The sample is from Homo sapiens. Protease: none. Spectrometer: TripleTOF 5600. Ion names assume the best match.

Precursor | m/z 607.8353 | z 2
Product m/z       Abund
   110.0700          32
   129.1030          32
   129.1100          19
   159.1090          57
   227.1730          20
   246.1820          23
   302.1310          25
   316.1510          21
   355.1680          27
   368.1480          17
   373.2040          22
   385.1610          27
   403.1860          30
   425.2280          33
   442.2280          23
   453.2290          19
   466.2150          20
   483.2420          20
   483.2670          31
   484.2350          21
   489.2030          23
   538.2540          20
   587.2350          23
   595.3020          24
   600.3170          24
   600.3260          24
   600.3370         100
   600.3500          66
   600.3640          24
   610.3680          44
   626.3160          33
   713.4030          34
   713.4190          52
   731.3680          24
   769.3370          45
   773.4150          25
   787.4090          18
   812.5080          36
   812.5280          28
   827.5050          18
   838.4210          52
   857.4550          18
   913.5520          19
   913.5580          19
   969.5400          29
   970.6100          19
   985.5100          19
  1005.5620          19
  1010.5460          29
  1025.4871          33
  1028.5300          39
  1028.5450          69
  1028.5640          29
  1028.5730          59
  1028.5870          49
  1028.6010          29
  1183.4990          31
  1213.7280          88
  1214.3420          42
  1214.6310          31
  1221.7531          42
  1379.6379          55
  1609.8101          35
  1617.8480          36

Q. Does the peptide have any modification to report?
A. No reportable modification.

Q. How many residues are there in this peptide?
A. Residues: 12.

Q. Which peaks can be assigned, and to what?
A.
- y2, 246.18
- b3, 302.13
- b4, 403.19
- b5-18, 484.24
- y6, 600.34
- y7, 713.42
- y9, 913.55
- y10-18, 1010.55
- y10, 1028.56

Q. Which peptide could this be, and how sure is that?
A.
  SVDTVIPAGEKV 0.99

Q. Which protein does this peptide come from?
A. Peptidyl-glycine alpha-amidating monooxygenase (PAM, P19021), residues 204 to 215.

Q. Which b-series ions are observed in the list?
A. b3 and b4.

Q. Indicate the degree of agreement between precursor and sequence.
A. The error is +0.5 ppm, given a calculated m/z of 607.8350.